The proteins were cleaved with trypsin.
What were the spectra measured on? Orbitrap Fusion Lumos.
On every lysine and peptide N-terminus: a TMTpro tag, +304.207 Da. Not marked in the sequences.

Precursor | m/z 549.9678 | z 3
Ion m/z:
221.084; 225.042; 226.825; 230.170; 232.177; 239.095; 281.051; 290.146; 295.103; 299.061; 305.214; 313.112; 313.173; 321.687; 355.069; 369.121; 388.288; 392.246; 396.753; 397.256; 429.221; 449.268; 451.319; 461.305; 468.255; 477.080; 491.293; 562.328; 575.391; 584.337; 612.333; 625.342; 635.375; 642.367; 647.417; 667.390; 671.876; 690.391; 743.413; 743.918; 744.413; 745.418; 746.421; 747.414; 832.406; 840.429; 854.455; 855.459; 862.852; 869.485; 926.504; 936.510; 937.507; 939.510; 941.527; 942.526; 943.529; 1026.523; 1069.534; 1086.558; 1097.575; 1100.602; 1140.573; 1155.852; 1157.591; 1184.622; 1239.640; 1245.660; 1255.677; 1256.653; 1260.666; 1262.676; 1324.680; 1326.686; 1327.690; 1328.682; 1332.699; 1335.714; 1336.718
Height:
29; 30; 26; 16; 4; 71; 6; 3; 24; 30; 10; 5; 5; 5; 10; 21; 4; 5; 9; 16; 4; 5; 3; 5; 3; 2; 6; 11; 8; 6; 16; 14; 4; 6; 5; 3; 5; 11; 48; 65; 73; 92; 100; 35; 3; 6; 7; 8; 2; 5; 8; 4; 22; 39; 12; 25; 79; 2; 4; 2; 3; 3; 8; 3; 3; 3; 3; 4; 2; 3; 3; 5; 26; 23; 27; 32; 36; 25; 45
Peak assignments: [(290.146, "y2"), (642.367, "y5"), (321.687, "y5(2+)"), (743.413, "y6"), (1086.558, "y9"), (1157.591, "y10"), (491.293, "b1"), (562.328, "b2"), (690.391, "b3"), (429.221, "y3-NH3"), (625.342, "y5-NH3"), (313.173, "y5-NH3(2+)"), (840.429, "y7-NH3"), (1069.534, "y9-NH3"), (1140.573, "y10-NH3"), (1184.622, "b8-H2O"), (305.214, "tag ion")]
Possible sequences:
* WAQTNTPVRDR | 90%
Molecular formula: C65[13C]7H115N21[15N]2O21
Precursor error: +0.1 ppm
Share of listed intensity explained: 11%
Order not shown by the fragments: T4-N5, P7-R9, D10-R11